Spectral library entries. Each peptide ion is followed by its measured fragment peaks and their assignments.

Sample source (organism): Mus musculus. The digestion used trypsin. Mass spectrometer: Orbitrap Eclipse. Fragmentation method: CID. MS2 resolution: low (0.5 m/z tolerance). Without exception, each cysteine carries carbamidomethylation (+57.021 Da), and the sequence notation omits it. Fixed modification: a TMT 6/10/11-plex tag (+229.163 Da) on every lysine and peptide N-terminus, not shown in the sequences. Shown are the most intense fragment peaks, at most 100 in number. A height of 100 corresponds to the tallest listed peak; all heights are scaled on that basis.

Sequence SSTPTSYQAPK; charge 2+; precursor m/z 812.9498
230.09 = 4
289.25 = 3 (a1+)
317.18 = 7 (b1+)
376.21 = 24 (y1+ or a2+)
386.22 = 3 (b2-H2O+)
404.30 = 12 (b2+)
443.21 = 3
447.22 = 2
459.26 = 2
461.20 = 7
472.18 = 2
472.67 = 5
473.27 = 100 (y2+)
474.46 = 4 (y2+ M+1)
475.17 = 2
477.30 = 14 (a3+)
487.27 = 6 (b3-H2O+)
505.28 = 36 (b3+)
506.06 = 2
526.23 = 2
544.33 = 24 (y3+)
560.74 = 2 (y8++)
574.35 = 2 (a4+)
576.81 = 4
639.44 = 3
654.31 = 3
655.35 = 10 (y4-NH3+ or y10++)
659.36 = 2
672.46 = 14 (y4+)
673.27 = 2 (y4+ M+1)
675.54 = 2
703.28 = 7 (b5+)
730.87 = 2
734.13 = 6
735.35 = 4
735.95 = 3
746.19 = 2
748.80 = 3
753.53 = 3
754.46 = 3
758.63 = 4
759.67 = 10
762.58 = 4
764.65 = 2
765.44 = 3
772.28 = 7 (b6-H2O+)
780.88 = 27
781.97 = 7
782.92 = 4
786.60 = 4
788.84 = 8
790.72 = 52
791.67 = 3
792.33 = 2
795.01 = 25
796.39 = 3
797.91 = 7
800.90 = 3
803.32 = 3
803.97 = 40 (p-H2O++)
805.00 = 2
835.45 = 12 (y5+)
909.14 = 2
922.44 = 9 (y6+)
925.32 = 5
935.35 = 6 (b7-H2O+)
953.35 = 13 (b7+)
954.43 = 2 (b7+ M+1)
970.42 = 3
1023.48 = 4 (y7+)
1053.46 = 6 (a8+)
1081.38 = 49 (b8+)
1082.24 = 3 (b8+ M+1)
1082.65 = 3
1102.50 = 2 (y8-H2O+)
1108.45 = 4
1116.30 = 2
1119.66 = 3
1120.57 = 74 (y8+)
1121.55 = 6 (y8+ M+1)
1124.35 = 8
1134.40 = 4
1152.48 = 83 (b9+)
1153.28 = 8
1153.78 = 5
1177.59 = 2
1179.43 = 2
1221.58 = 9 (y9+)
1249.39 = 3
1267.50 = 3
1308.69 = 13 (y10+)
1377.54 = 2
1395.63 = 13
1450.57 = 2
1452.43 = 2
1466.64 = 19
1467.79 = 21
1468.85 = 5
1469.75 = 11
1470.67 = 16
Confidence in the match: 99%

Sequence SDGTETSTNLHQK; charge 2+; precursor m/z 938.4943
317.17 = 4 (b1+)
376.18 = 17 (y1+)
377.36 = 4 (y1+ M+1)
402.18 = 4
432.17 = 28 (b2+)
433.20 = 10 (b2+ M+1)
486.43 = 4
487.25 = 4
504.37 = 20 (y2+)
505.28 = 7 (y2+ M+1)
590.29 = 5 (b4+)
641.24 = 21 (y3+)
642.31 = 14
678.40 = 5
719.27 = 20 (b5+)
720.35 = 13
723.17 = 5
745.38 = 9
751.23 = 5
754.51 = 6 (y4+)
755.06 = 4
781.10 = 10
782.50 = 5
785.34 = 7
807.52 = 6
815.34 = 5
820.20 = 5 (b6+)
821.16 = 9
824.26 = 8
842.38 = 6
851.08 = 13
851.96 = 7
852.55 = 5
860.47 = 40
861.60 = 4
862.05 = 6
869.50 = 9
872.53 = 4
874.62 = 13
875.52 = 28
877.09 = 6
879.27 = 9
885.33 = 100
888.87 = 4
890.33 = 6
894.14 = 4
895.58 = 5
897.50 = 5
898.25 = 9
903.07 = 8
903.98 = 4
905.82 = 4
906.85 = 35
907.49 = 10 (b7+)
908.04 = 24
909.26 = 5
912.15 = 6
914.86 = 4
915.77 = 6
916.24 = 4
916.99 = 34
918.16 = 7
921.14 = 65
922.41 = 9
923.83 = 4
930.02 = 58
969.43 = 5 (y6+)
970.39 = 6
1056.43 = 7
1057.44 = 12
1122.40 = 5 (b9+)
1123.34 = 11
1139.56 = 4 (y8-H2O+)
1157.51 = 5 (y8+)
1158.60 = 19
1235.33 = 10
1236.48 = 19
1287.08 = 4
1344.35 = 4
1345.52 = 7
1355.62 = 6 (b11-NH3+)
1373.29 = 30
1374.79 = 4
1388.47 = 4
1427.71 = 9 (y11-NH3+)
1428.66 = 5 (y11-NH3+ M+1)
1444.68 = 15 (y11+)
1445.71 = 53
1501.67 = 20
1519.29 = 7
1560.72 = 6
1629.59 = 4
1647.74 = 13
1701.74 = 6
1718.69 = 10
1719.80 = 23
1721.37 = 9
1722.05 = 6
1722.64 = 10
1723.35 = 4
Confidence in the match: 99%

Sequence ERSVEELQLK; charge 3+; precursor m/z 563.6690
230.16 = 20
300.95 = 6
301.84 = 10 (b3++)
329.22 = 15
330.33 = 7
361.23 = 7
376.32 = 67 (y1+)
377.32 = 11 (y1+ M+1)
400.44 = 12
407.13 = 11
410.11 = 11
415.64 = 39 (b5++)
416.40 = 8
448.82 = 13
464.58 = 7
466.38 = 22
468.29 = 6
472.07 = 9
474.33 = 17
476.26 = 8
480.35 = 90 (b6++)
489.43 = 92 (y2+)
492.21 = 18
493.24 = 12
494.22 = 7
497.65 = 7
500.00 = 7
500.85 = 6
506.59 = 6
512.06 = 7
513.75 = 12
515.31 = 24 (b2+)
518.09 = 7
522.20 = 8
522.91 = 9
524.94 = 10
525.73 = 7
528.11 = 9
529.38 = 8
530.23 = 11
531.82 = 11
532.98 = 12
535.21 = 11
535.90 = 10
536.96 = 48 (b7++)
538.33 = 6
540.65 = 13
542.27 = 64
543.47 = 12
545.17 = 16
545.81 = 10
547.76 = 14
548.53 = 29
549.27 = 9
550.11 = 11
551.53 = 12
552.19 = 14
554.71 = 73
556.51 = 13
557.87 = 94 (p-H2O+++)
578.52 = 7
582.44 = 8
586.73 = 12
600.60 = 100 (b8++)
601.32 = 34
608.12 = 6
617.30 = 46 (y3+)
618.49 = 14 (y3+ M+1)
624.26 = 7
631.82 = 6
633.26 = 10
634.31 = 16
645.74 = 6
657.43 = 30 (b9++)
666.18 = 28 (y9++)
672.37 = 6
684.25 = 13
713.73 = 11
721.34 = 6
729.47 = 8
730.42 = 48 (y4+)
731.37 = 7 (y4+ M+1)
748.25 = 6
749.11 = 8
757.62 = 26
759.13 = 7
766.07 = 75
766.86 = 52
767.59 = 70
768.28 = 25
780.70 = 8
796.49 = 7
797.54 = 19
813.34 = 8
830.21 = 7
859.42 = 15 (y5+)
942.34 = 14
959.41 = 6 (b6+)
969.43 = 7
970.31 = 7
Confidence in the match: 99%

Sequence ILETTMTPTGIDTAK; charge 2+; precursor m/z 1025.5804
343.31 = 7 (b1+)
376.28 = 14 (y1+)
447.30 = 6 (y2+)
456.34 = 10 (b2+)
548.38 = 39 (y3+)
585.32 = 25 (b3+)
658.44 = 5 (a4+)
663.30 = 12 (y4+)
686.43 = 16 (b4+)
743.44 = 5
759.18 = 5
769.42 = 11 (b5-H2O+)
775.98 = 6
787.43 = 24 (b5+)
795.32 = 4
833.61 = 12 (y6+)
845.48 = 4
847.30 = 4
856.25 = 4
873.46 = 5
886.90 = 4
890.55 = 10 (a6+)
894.06 = 4
900.34 = 19 (b6-H2O+)
901.43 = 4
902.88 = 6
917.28 = 7
918.45 = 44 (b6+)
919.84 = 4
923.19 = 4
925.27 = 4
934.53 = 10 (y7+)
943.49 = 7
946.68 = 5
948.01 = 10
959.57 = 6
961.41 = 39
962.50 = 5
963.42 = 7
966.28 = 14
967.51 = 6
969.14 = 5
971.74 = 12
972.55 = 4
973.51 = 7
974.36 = 5
975.58 = 38
980.31 = 4
981.35 = 11
982.80 = 22
985.09 = 11
987.45 = 15
988.29 = 6
989.98 = 21
991.50 = 12 (a7+)
993.27 = 43
994.60 = 23
995.71 = 8
997.34 = 7
998.79 = 37
1000.52 = 4
1001.48 = 25 (b7-H2O+)
1003.10 = 32
1004.30 = 34
1005.67 = 9
1007.53 = 100
1009.88 = 13
1011.25 = 5
1013.74 = 9
1016.52 = 12 (p-H2O++)
1031.55 = 16 (y8+)
1088.43 = 4
1114.47 = 6
1116.77 = 4
1132.53 = 35 (y9+)
1134.02 = 4
1222.98 = 6
1238.47 = 5
1242.54 = 5
1263.58 = 16 (y10+)
1264.87 = 6
1271.46 = 6
1274.35 = 4
1324.54 = 4
1332.93 = 4
1364.60 = 15 (y11+)
1365.76 = 4 (y11+ M+1)
1387.56 = 7
1459.26 = 6
1465.79 = 26 (y12+)
1502.82 = 29 (b12+)
1594.83 = 11 (y13+)
1674.85 = 6 (b14+)
1707.88 = 17 (y14+)
1820.88 = 5
1891.77 = 4
1892.69 = 8
1893.69 = 6
1894.83 = 6
1895.75 = 6
Confidence in the match: 99%

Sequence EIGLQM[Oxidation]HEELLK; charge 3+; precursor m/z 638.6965
230.06 = 3
270.28 = 2
359.07 = 2
367.14 = 1
376.26 = 31 (y1+)
377.15 = 3 (y1+ M+1)
455.13 = 2
456.33 = 2
459.26 = 3
466.19 = 4
475.27 = 4
476.28 = 1
480.28 = 2
481.71 = 4
483.19 = 3
484.30 = 2
489.37 = 13 (y2+)
490.65 = 1
495.80 = 2
499.34 = 6 (y6++)
513.77 = 7
521.73 = 2
522.98 = 2
527.92 = 6 (b7++)
529.15 = 2
546.85 = 1
553.89 = 5
560.32 = 5
564.27 = 1
571.17 = 4
572.93 = 4 (y7++)
574.32 = 2
578.30 = 3
579.20 = 2
582.97 = 10
586.18 = 2
588.08 = 1
588.74 = 1
589.34 = 7
590.28 = 2
592.35 = 18 (b8++)
594.08 = 2
598.45 = 1
600.70 = 2
602.33 = 11 (y3+)
603.28 = 17
604.03 = 2
605.49 = 3
606.84 = 28
608.52 = 3
609.42 = 4
611.48 = 11
612.44 = 10
614.26 = 2
616.76 = 5
617.49 = 100
619.34 = 2
620.17 = 2
620.80 = 3
622.04 = 5
623.12 = 2
624.47 = 7
625.44 = 4
626.71 = 2
627.62 = 2
628.20 = 2
629.70 = 18
632.53 = 2
642.49 = 2
656.88 = 16 (b9++)
671.34 = 1
681.41 = 6
687.32 = 2
688.40 = 1
689.97 = 2
699.25 = 2
713.42 = 19
730.93 = 1
731.68 = 13 (y4+)
736.44 = 3
737.79 = 4
755.77 = 2
770.15 = 12 (b11++)
778.47 = 1
784.36 = 2
793.42 = 11
794.46 = 8
801.55 = 1
842.55 = 1
848.45 = 1
853.47 = 2
860.70 = 10 (y5+)
878.56 = 3
879.68 = 2
880.60 = 1
900.32 = 1
901.43 = 2
917.40 = 4 (b6+)
918.50 = 2 (b6+ M+1)
997.44 = 2
Confidence in the match: 99%